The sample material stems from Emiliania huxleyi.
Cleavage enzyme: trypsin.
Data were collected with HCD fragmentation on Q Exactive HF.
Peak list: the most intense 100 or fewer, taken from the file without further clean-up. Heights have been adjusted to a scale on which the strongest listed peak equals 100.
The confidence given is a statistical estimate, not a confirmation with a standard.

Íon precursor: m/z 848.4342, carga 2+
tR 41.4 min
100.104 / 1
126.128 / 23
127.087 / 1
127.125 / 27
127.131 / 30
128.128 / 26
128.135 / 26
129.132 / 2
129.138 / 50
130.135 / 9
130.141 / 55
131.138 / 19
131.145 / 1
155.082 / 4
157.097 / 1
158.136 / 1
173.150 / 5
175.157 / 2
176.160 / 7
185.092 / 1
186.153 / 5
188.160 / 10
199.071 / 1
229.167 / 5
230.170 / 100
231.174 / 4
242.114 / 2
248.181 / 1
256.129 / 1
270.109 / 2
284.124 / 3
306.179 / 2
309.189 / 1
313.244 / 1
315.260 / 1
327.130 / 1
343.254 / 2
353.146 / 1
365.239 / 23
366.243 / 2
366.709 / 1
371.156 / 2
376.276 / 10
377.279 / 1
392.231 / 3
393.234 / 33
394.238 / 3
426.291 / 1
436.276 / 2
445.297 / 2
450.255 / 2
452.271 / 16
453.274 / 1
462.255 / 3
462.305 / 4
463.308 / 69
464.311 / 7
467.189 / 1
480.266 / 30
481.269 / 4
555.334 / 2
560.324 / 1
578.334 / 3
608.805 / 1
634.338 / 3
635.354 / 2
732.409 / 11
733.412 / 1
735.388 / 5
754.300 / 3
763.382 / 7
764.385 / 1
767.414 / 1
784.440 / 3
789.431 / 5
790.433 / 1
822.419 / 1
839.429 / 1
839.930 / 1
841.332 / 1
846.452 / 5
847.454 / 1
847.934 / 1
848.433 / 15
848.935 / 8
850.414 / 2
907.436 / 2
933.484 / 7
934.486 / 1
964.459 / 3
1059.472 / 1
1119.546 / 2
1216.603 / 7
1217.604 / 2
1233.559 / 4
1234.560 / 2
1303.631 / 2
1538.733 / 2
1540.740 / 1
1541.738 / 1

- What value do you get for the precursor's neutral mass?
  Multiplying (m/z − 1.00728) by 2 gives a neutral mass of 1694.854 Da.

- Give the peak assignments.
  y1 +K[+229.1629]	376.276
y2 +S	463.308
y3 +D	578.334
y4 +G	635.354
y5 +P	732.409
y6 +G	789.431
y7 +G	846.452
y8 +S	933.484
y10 +GE	1119.546
y11 +P	1216.603
y11 2+	608.805
y12 +S	1303.631
b1 +[+229.1629]-Y	393.234
b2 +S	480.266
b4 +PG	634.338
b5 +E	763.382
b6 +S	850.414
b7 +G	907.436
b8 +G	964.459
b11 +PGD	1233.559
y2-H2O	445.297
y3-H2O	560.324
b2-H2O	462.255
a1	365.239
a2	452.271
a5	735.388
a6	822.419
precursor-H2O 2+	839.429
precursor 2+	848.433
internal PG-CO	127.087
internal PG	155.082
internal SP-CO	157.097
internal SP	185.092
internal SPG	242.114
internal PGD	270.109
internal PGE	284.124
internal GPGD	327.130
internal SPGE	371.156
intact tag	230.170
tag reporter	126.128
tag reporter	127.125
tag reporter	127.131
tag reporter	128.128
tag reporter	128.135
tag reporter	129.132
tag reporter	129.138
tag reporter	130.135
tag reporter	130.141
tag reporter	131.138
tag reporter	131.145
intact tag isotope	231.174
a1 isotope	366.243
y1 isotope	377.279
b1 isotope	394.238
a2 isotope	453.274
y2 isotope	464.311
b2 isotope	481.269
y5 isotope	733.412
b5 isotope	764.385
y6 isotope	790.433
precursor-H2O 2+ isotope	839.930
y7 isotope	847.454
precursor 2+ isotope	848.935
y8 isotope	934.486
y11 isotope	1217.604
b11 isotope	1234.560

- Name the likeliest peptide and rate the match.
  [+229.1629]-YSPGESGGPGDSK[+229.1629]
P(correct): 0.99
Next best: n/a

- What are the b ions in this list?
  b1, b2, b4, b5, b6, b7, b8 and b11.